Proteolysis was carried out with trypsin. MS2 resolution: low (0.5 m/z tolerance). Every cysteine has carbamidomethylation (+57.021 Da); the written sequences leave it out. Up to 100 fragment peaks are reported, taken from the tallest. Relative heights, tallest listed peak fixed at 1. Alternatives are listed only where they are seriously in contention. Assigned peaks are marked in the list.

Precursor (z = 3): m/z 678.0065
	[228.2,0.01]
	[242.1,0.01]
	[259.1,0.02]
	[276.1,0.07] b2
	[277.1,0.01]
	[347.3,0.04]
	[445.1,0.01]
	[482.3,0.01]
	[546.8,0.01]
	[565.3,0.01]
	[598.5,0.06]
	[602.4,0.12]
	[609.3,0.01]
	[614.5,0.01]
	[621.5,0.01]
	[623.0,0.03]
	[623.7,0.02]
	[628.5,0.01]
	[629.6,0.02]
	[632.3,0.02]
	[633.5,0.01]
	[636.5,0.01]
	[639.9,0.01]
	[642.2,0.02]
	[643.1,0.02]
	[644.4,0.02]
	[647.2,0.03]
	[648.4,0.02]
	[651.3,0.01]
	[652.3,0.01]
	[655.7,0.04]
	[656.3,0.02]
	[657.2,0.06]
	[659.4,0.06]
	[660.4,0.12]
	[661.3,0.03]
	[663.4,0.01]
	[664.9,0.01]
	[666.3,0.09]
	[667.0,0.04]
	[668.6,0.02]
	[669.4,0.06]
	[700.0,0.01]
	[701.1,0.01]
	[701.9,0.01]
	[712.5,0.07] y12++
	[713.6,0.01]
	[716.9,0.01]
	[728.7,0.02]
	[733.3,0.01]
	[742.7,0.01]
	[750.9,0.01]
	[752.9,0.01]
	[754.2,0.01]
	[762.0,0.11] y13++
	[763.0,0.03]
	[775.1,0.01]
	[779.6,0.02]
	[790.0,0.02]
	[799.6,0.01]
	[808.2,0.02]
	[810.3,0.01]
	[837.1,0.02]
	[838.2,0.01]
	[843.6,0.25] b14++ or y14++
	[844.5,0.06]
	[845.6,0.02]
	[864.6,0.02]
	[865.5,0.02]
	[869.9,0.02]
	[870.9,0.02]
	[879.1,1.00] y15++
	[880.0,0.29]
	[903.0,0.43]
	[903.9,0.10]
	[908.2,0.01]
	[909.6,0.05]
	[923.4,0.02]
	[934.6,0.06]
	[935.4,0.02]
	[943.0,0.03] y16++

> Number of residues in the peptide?
17 amino acid residues.

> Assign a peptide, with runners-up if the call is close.
FQAYVLDTFQNKTEEAK
Reliability: 0.99